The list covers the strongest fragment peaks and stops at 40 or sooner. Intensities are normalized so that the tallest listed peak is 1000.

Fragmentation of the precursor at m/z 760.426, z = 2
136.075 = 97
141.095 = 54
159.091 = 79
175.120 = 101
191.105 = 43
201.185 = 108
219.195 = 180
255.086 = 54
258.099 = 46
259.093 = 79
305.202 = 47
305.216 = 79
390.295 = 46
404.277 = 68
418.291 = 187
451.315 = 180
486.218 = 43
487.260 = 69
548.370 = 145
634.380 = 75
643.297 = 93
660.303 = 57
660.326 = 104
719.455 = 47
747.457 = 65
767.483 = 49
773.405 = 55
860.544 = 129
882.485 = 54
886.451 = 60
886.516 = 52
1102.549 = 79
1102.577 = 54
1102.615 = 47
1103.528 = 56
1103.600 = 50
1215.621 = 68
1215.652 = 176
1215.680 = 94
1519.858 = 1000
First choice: [+304.2054]-LSELIPC[+57.0215]LDR (0.99)
Modifications: an iTRAQ 8-plex tag on the N-terminus and carbamidomethylation on C7; Monoisotopic mass: 1518.8383 Da; Share of listed intensity explained: 47%; Backbone bonds with an ion: 5 of 9; Precursor neutral mass: 1518.837 Da
Assigned peaks: 175.12 y1, 305.22 intact tag, 390.30 a1, 418.29 b1, 634.38 b3, 643.30 y5-NH3, 660.30 y5, 747.46 b4, 773.41 y6, 860.54 b5, 1102.55 y9, 1519.86 precursor

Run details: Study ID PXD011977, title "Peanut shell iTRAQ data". The sample material stems from Arachis hypogaea. iTRAQ-labelled peptides pooled, fractionated by high-pH (pH 9.8) reversed-phase HPLC on a Prominence system, fractions analysed on a TripleTOF 5600. Conditions of this sample: run type: fraction series; material: shell; extract: high-pH reversed-phase peptide fraction; itraq channels: mixed treatment conditions. Protein cleavage by trypsin. What were the spectra measured on? TripleTOF 5600.